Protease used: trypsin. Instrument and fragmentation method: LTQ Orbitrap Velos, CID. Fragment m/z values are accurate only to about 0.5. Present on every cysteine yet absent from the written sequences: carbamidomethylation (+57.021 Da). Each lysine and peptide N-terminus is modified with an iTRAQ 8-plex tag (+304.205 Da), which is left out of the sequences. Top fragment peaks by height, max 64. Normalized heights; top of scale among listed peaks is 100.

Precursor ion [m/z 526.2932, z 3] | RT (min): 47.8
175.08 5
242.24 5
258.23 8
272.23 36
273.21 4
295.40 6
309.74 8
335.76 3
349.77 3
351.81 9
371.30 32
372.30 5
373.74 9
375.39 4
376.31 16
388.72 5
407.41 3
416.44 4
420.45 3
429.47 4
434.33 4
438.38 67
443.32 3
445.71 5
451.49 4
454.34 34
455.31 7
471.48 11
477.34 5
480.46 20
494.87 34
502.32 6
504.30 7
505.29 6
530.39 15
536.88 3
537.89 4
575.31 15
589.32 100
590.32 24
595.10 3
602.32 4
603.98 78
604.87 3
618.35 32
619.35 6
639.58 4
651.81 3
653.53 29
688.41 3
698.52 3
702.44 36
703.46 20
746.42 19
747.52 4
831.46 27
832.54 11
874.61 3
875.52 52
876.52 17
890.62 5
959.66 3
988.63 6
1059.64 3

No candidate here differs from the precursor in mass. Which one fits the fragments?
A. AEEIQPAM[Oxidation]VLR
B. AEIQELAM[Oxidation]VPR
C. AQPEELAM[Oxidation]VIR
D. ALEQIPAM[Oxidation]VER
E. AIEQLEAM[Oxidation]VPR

B.

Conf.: almost certain
Explained peaks: y1 175.08, y2 272.23, y3 371.30, y5 589.32, y5^2 295.40, y6 702.44, y6^2 351.81, y7 831.46, y7^2 416.44, y8 959.66, y8^2 480.46, y9^2 536.88, b1 376.31, b3 618.35, b4 746.42, b4^2 373.74, b5 875.52, b5^2 438.38, b6 988.63, b6^2 494.87, b7 1059.64, b7^2 530.39, b8^2 603.98, b9^2 653.53, y8-18^2 471.48, a2 477.34, y3 isotope 372.30, y5 isotope 590.32, b3 isotope 619.35, y6 isotope 703.46, b4 isotope 747.52, y7 isotope 832.54, b5 isotope 876.52